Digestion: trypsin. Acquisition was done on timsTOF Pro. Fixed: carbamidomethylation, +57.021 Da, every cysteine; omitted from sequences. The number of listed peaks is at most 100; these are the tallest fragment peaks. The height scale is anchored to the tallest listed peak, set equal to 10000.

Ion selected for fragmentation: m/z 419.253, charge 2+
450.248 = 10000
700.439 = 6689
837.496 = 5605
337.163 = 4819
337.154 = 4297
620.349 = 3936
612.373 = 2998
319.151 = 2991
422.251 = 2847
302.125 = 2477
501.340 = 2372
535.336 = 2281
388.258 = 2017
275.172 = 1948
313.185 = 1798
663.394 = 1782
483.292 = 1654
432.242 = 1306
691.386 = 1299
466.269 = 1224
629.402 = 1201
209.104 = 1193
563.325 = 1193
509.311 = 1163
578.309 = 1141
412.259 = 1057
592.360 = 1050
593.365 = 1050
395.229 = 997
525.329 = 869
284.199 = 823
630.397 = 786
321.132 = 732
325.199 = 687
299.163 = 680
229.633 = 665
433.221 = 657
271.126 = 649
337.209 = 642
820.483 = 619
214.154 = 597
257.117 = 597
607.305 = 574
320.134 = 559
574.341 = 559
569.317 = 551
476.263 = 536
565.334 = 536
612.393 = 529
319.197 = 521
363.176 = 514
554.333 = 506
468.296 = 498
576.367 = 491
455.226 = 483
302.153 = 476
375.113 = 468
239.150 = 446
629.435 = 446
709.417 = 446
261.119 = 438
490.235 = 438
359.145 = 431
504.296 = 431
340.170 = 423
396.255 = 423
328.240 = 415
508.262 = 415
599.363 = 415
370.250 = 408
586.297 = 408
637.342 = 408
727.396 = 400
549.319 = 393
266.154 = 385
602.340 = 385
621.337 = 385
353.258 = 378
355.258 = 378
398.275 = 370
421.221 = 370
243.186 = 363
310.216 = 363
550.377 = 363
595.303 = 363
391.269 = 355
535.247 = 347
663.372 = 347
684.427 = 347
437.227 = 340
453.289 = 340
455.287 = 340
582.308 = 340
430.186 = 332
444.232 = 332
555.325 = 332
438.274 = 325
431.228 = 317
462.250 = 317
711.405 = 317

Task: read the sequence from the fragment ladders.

At charge 2+, a precursor m/z of 419.253 gives a neutral mass of 836.491 Da.

y ladder from the C-terminus, baseline water + proton = 19.018:
y ion 275.172: +256.154 = perhaps K + Q (order unknown)
y ion 388.258: +113.086 = L/I
y ion 501.340: +113.082 = L/I
y ion 629.402: +128.062 = Q
y ion 700.439: +71.037 = A
Mass difference, last y ion to MH+: 137.06 = H

With a proton (1.007) as the starting point, the b ladder from the N-terminus reads:
b2 209.104: +208.097 = perhaps A + H (order unknown)
b3 337.163: +128.059 = Q
b4 450.248: +113.085 = L/I
b5 563.325: +113.077 = L/I
b6 620.349: +57.024 = G
b7 691.386: +71.037 = A
Whole peptide (MH+, less water) minus the last b ion: 128.10 = K

We match the spectrum to HAQLLGAK, calculated mass 836.487 Da. Caveat: nothing in these steps tells L from I.

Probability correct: 0.99
Peak identities: 209.104 -> b2, 275.172 -> y3, 284.199 -> internal LLG, 313.185 -> internal AQL, 319.151 -> b3-18, 320.134 -> b3-17, 337.163 -> b3, 388.258 -> y4, 412.259 -> internal QLLG, 422.251 -> a4, 432.242 -> b4-18, 433.221 -> b4-17, 450.248 -> b4, 501.340 -> y5, 535.336 -> a5, 563.325 -> b5, 592.360 -> a6, 602.340 -> b6-18, 612.373 -> y6-17, 620.349 -> b6, 629.402 -> y6, 663.394 -> a7, 691.386 -> b7, 700.439 -> y7, 837.496 -> p